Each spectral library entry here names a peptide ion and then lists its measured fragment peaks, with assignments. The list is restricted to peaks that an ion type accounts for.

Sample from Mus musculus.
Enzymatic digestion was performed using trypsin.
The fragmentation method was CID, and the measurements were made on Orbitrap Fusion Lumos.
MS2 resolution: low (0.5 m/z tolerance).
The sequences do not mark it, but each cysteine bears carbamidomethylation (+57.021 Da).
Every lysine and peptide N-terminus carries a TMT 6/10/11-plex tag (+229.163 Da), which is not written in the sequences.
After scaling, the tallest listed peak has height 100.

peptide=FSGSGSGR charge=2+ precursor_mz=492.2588
(158.07, 21.2) [y1-NH3]
(175.07, 14.6) [y1]
(215.14, 9.0) [y2-NH3]
(302.12, 10.6) [y3-NH3]
(349.30, 18.6) [a1]
(359.23, 5.1) [y4-NH3]
(376.32, 10.6) [y4]
(377.26, 40.0) [b1]
(464.28, 26.2) [b2]
(483.37, 100.0) [prec-H2O(2+)]
(520.25, 26.0) [y6]
(521.30, 14.4) [b3]
(580.34, 5.2) [a4]
(589.29, 5.5) [y7-H2O]
(607.32, 83.6) [y7]
(647.41, 7.3) [b5-H2O]
(665.36, 36.5) [b5]
(724.42, 8.5) [a6]
(734.35, 6.4) [b6-H2O]
(752.47, 52.9) [b6]
(781.41, 6.0) [a7]
(791.40, 13.8) [b7-H2O]
(809.44, 54.6) [b7]
(810.44, 5.7) [b7 13C]
Chance of being right: 99%

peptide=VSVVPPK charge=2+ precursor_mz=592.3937
(301.19, 6.5) [a1]
(329.28, 15.7) [b1]
(376.26, 34.9) [y1]
(377.24, 3.4) [y1 13C]
(416.28, 17.3) [b2]
(473.36, 10.5) [y2]
(487.33, 11.1) [a3]
(497.35, 9.0) [b3-H2O]
(515.39, 45.2) [b3]
(516.43, 5.4) [b3 13C]
(552.45, 4.5) [y3-H2O]
(570.41, 100.0) [y3]
(571.42, 16.0) [y3 13C]
(583.61, 21.5) [prec-H2O(2+)]
(586.43, 3.9) [a4]
(614.43, 78.4) [b4]
(615.44, 12.8) [b4 13C]
(669.48, 26.0) [y4]
(670.48, 5.9) [y4 13C]
(768.51, 5.0) [y5]
(855.61, 23.3) [y6]
(856.57, 4.1) [y6 13C]
Chance of being right: 99%

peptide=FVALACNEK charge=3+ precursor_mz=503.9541
(366.54, 17.0) [b5(2+)]
(376.39, 29.9) [y1]
(390.49, 12.4) [y4(2+)]
(476.38, 10.3) [b2]
(487.36, 100.0) [y2-H2O]
(547.42, 4.7) [b3]
(568.21, 16.9) [b8(2+)]
(619.37, 8.3) [y3]
(620.42, 4.2) [y3 13C]
(660.49, 9.2) [b4]
(731.53, 13.8) [b5]
Chance of being right: 99%

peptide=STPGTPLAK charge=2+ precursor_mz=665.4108
(289.20, 6.6) [a1]
(317.22, 19.0) [b1]
(329.36, 7.0) [y4(2+)]
(376.31, 18.5) [y1]
(390.27, 18.6) [a2]
(400.23, 7.7) [b2-H2O]
(418.28, 46.8) [b2]
(419.25, 4.2) [b2 13C]
(447.40, 16.4) [y2]
(544.44, 5.8) [a4]
(572.35, 28.2) [b4]
(573.36, 4.1) [b4 13C]
(645.36, 14.5) [a5]
(656.67, 61.5) [prec-H2O(2+)]
(657.51, 57.2) [y4]
(658.47, 9.1) [y4 13C]
(673.46, 11.8) [b5]
(758.47, 18.5) [y5]
(759.48, 4.0) [y5 13C]
(815.48, 6.7) [y6]
(883.58, 8.3) [b7]
(894.62, 4.2) [y7-H2O]
(912.63, 100.0) [y7]
(913.64, 18.9) [y7 13C]
(954.54, 11.5) [b8]
(1013.64, 15.2) [y8]
(1014.58, 3.4) [y8 13C]
Chance of being right: 99%